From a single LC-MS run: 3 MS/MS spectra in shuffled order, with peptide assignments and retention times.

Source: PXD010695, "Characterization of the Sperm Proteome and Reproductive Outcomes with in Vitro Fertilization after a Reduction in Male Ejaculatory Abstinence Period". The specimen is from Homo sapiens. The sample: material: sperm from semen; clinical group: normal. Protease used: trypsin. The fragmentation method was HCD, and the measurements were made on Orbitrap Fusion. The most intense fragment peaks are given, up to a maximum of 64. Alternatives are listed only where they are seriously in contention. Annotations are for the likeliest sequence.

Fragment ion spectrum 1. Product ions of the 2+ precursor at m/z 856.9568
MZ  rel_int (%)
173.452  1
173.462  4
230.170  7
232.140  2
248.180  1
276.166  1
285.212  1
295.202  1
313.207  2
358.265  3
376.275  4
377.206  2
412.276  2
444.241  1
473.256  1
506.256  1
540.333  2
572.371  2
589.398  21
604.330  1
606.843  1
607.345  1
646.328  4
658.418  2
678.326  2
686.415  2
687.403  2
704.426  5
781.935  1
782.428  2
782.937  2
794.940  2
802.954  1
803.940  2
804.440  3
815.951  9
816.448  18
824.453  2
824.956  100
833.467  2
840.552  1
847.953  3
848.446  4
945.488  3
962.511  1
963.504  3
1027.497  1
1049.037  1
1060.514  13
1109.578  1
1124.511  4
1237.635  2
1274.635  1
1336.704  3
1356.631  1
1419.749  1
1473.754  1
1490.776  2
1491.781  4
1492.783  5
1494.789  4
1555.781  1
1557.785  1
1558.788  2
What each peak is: cleaved tag 230.170; y1-H2O 358.265; y1 376.275; b1 377.206; b2-CH4SO 412.276; b3-CH4SO 540.333; y3-NH3 572.371; y3 589.398; b3 604.330; y4-H2O 686.415; y4-NH3 687.403; y4 704.426; y5-NH3 816.448; prec-CH4SO++ 824.956; y5 833.467; prec-H2O++ 847.953; prec-NH3++ 848.446; y6-NH3 945.488; y6 962.511; b7-CH4SO 1060.514; y7 1109.578; b7 1124.511; y8 1237.635; y9 1336.704
Best match: (tmt)-M(ox)VQFEEN(deam)GRK(tmt)
ID confidence: 0.99
RT (min): 17.0

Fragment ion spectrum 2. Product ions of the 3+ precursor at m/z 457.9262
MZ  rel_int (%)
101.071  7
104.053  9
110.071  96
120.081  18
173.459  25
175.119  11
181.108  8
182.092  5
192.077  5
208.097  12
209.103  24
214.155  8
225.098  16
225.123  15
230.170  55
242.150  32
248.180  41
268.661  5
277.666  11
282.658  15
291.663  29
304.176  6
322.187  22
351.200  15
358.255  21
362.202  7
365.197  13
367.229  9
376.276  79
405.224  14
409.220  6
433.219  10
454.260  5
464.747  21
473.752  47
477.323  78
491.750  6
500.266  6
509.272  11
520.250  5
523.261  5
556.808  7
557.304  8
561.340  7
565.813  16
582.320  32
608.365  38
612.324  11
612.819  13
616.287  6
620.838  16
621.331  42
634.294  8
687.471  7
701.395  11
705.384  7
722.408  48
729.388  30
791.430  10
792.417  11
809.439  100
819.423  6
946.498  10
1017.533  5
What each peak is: imm(Q) 101.071; imm(M) 104.053; imm(H) 110.071; internal AH-CO 181.108; internal AH 209.103; a2 214.155; internal HS 225.098; b2-NH3 225.123; cleaved tag 230.170; b2 242.150; internal LAH 322.187; y1 376.276; y5++ 405.224; internal LAHS 409.220; y6-H2O++ 464.747; y6++ 473.752; y2 477.323; y7-H2O++ 500.266; y7++ 509.272; y8-H2O++ 556.808; y8-NH3++ 557.304; y8++ 565.813; y3 608.365; y9-H2O++ 620.838; y9-NH3++ 621.331; y4-NH3 705.384; y4 722.408; y5-H2O 791.430; y5-NH3 792.417; y5 809.439; y6 946.498; y7 1017.533
Best match: LQLAHSNMTK(tmt)
ID confidence: 0.99
RT (min): 14.6

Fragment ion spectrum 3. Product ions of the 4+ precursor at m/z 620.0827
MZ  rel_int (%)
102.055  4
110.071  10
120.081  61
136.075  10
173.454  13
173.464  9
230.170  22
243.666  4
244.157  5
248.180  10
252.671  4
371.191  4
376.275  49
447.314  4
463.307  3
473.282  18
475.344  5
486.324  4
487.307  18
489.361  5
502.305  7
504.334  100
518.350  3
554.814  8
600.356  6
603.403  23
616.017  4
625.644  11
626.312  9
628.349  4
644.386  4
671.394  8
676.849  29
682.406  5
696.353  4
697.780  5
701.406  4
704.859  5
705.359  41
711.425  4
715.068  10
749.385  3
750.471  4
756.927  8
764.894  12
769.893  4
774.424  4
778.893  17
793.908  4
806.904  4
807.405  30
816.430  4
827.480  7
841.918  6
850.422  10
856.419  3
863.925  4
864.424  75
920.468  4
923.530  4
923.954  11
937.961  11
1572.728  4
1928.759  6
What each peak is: imm(E) 102.055; imm(F) 120.081; imm(Y) 136.075; cleaved tag 230.170; y2-NH3++ 244.157; y2++ 252.671; y1 376.275; b4++ 473.282; y2-H2O 486.324; y2-NH3 487.307; y2 504.334; b5++ 554.814; y3 603.403; b7++ 676.849; b8-H2O++ 696.353; b8++ 705.359; y4 750.471; b9-H2O++ 769.893; b9++ 778.893; b10++ 807.405; b11++ 864.424; b12++ 937.961
Best match: (tmt)-GWK(tmt)DYEN(deam)GFGNFVQK(tmt)
ID confidence: 0.95
RT (min): 29.3